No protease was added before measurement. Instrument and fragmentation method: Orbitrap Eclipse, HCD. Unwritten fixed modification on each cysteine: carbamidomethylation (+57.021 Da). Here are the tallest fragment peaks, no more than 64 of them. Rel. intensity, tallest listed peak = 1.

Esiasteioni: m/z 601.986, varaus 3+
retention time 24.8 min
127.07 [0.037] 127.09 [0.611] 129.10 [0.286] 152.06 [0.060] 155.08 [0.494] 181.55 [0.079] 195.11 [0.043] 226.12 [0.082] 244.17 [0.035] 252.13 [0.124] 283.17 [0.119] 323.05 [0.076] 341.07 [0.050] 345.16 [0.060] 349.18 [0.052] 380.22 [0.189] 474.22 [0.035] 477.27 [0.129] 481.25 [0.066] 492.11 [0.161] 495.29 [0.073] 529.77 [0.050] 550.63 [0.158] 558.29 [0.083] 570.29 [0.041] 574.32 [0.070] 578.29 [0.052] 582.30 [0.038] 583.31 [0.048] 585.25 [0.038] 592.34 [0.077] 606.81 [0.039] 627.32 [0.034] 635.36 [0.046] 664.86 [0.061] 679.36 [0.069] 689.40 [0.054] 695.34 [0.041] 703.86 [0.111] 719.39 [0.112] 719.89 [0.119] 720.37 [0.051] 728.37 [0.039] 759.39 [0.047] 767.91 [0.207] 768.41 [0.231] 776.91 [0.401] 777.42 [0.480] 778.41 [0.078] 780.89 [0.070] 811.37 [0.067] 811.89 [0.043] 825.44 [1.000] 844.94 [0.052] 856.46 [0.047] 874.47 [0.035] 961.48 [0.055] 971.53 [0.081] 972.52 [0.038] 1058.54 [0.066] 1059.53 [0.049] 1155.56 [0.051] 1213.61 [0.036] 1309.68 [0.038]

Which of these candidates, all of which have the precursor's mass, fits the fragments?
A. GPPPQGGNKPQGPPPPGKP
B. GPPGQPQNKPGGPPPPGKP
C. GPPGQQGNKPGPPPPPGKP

Best fit: A

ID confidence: confident, 99%
Assigned peaks: y2 = 244.17; y5 = 495.29; y6 = 592.34; y7 = 689.40; y9 = 874.47; y10 = 971.53; y16++ = 776.91; y17++ = 825.44; y17+++ = 550.63; b2 = 155.08; b3 = 252.13; b4 = 349.18; b11 = 1058.54; b11++ = 529.77; b12++ = 558.29; b13++ = 606.81; b14 = 1309.68; b15++ = 703.86; b17++ = 780.89; b18++ = 844.94; y3-H2O = 283.17; y15-NH3++ = 719.89; y16-NH3++ = 768.41; b15-NH3++ = 695.34; a2 = 127.09; int(PQ) = 226.12; int(PQGGNK) = 582.30; y16++ isotope = 777.42